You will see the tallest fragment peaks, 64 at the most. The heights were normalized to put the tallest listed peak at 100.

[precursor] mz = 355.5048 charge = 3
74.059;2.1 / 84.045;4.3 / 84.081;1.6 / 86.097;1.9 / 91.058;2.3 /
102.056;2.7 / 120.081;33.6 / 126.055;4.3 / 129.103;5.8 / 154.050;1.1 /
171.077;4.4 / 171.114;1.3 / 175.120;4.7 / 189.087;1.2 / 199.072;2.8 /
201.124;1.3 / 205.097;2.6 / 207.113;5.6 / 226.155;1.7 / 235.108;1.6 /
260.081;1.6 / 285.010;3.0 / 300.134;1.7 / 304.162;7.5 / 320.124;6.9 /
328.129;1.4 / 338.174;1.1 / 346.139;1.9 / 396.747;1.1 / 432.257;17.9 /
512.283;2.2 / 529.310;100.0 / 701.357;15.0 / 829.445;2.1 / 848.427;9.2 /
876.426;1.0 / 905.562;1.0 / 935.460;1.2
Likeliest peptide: ESFGDPKER (prob. 0.99)
PTMs: none | Formula: C45H69N13O17 | Monoisotopic mass: 1063.4934 Da | Precursor error: -0.8 ppm | Cleavages seen: 7 of 8 | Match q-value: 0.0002 | Protein: Alpha-1,3-mannosyl-glycoprotein 4-beta-N-acetylglucosaminyltransferase B (MGAT4B, Q9UQ53) | Organism: Homo sapiens | Measured neutral mass: 1063.493 Da
Annotated peaks:
84.045  imm E-H2O
84.081  imm K-NH3
102.056  a1
120.081  imm F
175.120  y1
189.087  a2
199.072  b2-H2O
205.097  internal-FG
207.113  internal-SF-CO
226.155  internal-PK
235.108  internal-SF
304.162  y2
320.124  internal-FGD
346.139  b3-H2O
432.257  y3
512.283  y4-NH3
529.310  y4
701.357  y6
848.427  y7
935.460  y8

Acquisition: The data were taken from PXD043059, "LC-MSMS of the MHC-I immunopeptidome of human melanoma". This one is from Homo sapiens. Sample conditions: extract: MHC class I immunoprecipitated peptides. Which protease was used? None; the peptides were measured undigested. The peptides were measured on orbitrap.